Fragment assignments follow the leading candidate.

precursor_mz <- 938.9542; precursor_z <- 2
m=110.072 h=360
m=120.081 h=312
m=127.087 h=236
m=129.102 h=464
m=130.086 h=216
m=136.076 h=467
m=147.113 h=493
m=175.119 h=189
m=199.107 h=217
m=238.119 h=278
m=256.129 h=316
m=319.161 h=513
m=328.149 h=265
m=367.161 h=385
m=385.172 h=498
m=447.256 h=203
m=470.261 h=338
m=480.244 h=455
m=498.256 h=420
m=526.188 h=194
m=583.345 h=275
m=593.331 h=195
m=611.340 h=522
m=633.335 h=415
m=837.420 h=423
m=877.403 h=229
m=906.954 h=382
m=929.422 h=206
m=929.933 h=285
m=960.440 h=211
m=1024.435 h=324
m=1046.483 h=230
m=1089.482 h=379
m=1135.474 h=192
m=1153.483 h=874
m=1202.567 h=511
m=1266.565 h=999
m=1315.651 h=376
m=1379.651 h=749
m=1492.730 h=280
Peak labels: a2 = 127.087, y1-H2O = 129.102, y1-NH3 = 130.086, y1 = 147.113, int(PT) = 199.107, b3-H2O = 238.119, b3 = 256.129, y3 = 319.161, int(PTE) = 328.149, b4-H2O = 367.161, b4 = 385.172, y4 = 447.256, a5 = 470.261, b5-H2O = 480.244, b5 = 498.256, a6 = 583.345, b6-H2O = 593.331, b6 = 611.340, y5 = 633.335, y7 = 877.403, precursor-CH4SO^2 = 906.954, y8-CH4SO = 960.440, y8 = 1024.435, y9-CH4SO = 1089.482, y9-H2O = 1135.474, y9 = 1153.483, y10-CH4SO = 1202.567, y10 = 1266.565, y11-CH4SO = 1315.651, y11 = 1379.651, y12 = 1492.730
Plausible peptides:
* GPTELLIEM(+15.99)EDWKGDK (99%)
Chemical formula: C82H129N19O29S | Calculated mass: 1875.8924 Da | Explained intensity: 82% | Precursor neutral mass: 1875.894 Da

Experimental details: Sample organism: Homo sapiens. Peptides were fragmented with HCD.